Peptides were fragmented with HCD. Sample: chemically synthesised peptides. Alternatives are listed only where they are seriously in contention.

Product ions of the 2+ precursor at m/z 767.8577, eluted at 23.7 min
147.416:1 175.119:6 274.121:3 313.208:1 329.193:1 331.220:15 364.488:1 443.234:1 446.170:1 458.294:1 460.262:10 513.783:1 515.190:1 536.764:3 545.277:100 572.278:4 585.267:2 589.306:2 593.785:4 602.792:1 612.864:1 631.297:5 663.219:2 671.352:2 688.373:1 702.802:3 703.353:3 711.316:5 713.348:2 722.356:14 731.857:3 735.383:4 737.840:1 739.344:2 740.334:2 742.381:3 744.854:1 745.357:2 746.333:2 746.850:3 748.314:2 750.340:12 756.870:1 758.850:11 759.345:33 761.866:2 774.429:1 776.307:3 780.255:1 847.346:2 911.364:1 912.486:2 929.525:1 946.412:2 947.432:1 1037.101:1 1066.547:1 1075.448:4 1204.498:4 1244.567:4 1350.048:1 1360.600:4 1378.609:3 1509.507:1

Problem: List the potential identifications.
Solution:
1. LC(cam)GDC(cam)GLAVEERR 99%

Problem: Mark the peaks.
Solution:
175.119  y1
331.220  y2
460.262  y3
589.306  y4
688.373  y5
929.525  y8
545.277  y9^2+
602.792  y10^2+
631.297  y11^2+
711.316  y12^2+
274.121  b2
446.170  b4
663.219  b6
776.307  b7
847.346  b8
946.412  b9
1075.448  b10
1204.498  b11
1360.600  b12
313.208  y2-H2O
443.234  y3-NH3
572.278  y4-NH3
671.352  y5-NH3
742.381  y6-NH3
912.486  y8-NH3
536.764  y9-NH3^2+
593.785  y10-H2O^2+
1244.567  y11-NH3
702.802  y12-NH3^2+
748.314  a7
758.850  precursor-H2O^2+
759.345  precursor-NH3^2+

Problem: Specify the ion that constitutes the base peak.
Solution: Peak m/z 545.277 -> y9^2+: the last 9 residues (CGLAVEERR), charge 2+.